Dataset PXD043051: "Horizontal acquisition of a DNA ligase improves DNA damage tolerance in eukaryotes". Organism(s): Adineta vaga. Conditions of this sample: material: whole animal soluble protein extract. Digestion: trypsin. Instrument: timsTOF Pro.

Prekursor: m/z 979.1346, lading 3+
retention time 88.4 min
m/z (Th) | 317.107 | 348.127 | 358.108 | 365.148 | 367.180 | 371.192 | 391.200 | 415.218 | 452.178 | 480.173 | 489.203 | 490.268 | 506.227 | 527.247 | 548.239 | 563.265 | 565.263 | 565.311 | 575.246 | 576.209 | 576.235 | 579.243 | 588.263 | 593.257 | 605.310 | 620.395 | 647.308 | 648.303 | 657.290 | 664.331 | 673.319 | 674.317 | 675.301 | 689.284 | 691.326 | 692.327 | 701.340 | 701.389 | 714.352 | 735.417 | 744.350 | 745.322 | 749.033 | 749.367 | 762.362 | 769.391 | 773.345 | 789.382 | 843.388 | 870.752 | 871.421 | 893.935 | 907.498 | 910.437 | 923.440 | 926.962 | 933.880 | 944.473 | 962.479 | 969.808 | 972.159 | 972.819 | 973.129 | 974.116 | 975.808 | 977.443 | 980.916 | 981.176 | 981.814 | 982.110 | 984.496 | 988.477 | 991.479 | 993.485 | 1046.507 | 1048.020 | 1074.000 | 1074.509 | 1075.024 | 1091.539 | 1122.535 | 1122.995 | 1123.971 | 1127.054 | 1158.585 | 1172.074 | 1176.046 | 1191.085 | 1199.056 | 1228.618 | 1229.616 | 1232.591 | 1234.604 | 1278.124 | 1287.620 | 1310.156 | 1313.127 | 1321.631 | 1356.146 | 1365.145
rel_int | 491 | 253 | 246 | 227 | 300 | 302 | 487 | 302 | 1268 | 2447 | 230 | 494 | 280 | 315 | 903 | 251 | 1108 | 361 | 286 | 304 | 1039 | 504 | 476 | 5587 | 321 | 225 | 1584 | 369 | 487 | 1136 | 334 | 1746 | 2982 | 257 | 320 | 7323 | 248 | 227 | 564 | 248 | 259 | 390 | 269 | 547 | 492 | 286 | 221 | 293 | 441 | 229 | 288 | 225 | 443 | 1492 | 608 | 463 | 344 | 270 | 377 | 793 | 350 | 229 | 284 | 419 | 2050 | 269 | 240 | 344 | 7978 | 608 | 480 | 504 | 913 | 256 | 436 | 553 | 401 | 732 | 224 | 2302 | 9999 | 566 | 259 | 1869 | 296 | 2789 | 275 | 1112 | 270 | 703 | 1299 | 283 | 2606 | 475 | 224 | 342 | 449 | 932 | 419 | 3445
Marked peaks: {"317.107": "b3", "365.148": "internal-YSN", "391.200": "internal-NYL", "415.218": "internal-VLSD", "452.178": "a4", "480.173": "b4", "490.268": "internal-NYLV", "506.227": "internal-DNYL", "565.263": "a5", "575.246": "b5-H2O", "576.235": "b5-NH3", "593.257": "b5", "620.395": "y5", "664.331": "a6", "674.317": "b6-H2O", "675.301": "b6-NH3", "692.327": "b6", "789.382": "b7", "973.129": "prec-H2O 3+", "1074.000": "y19 2+", "1074.509": "b10-H2O", "1122.535": "y20 2+", "1172.074": "y21 2+", "1228.618": "y22 2+", "1310.156": "y23 2+"}
Candidates, best first:
  SDNYLVPGM(+15.99)VLSDEPGFYSNNKFGIR - 0.55
Neutral mass: 2934.382 Da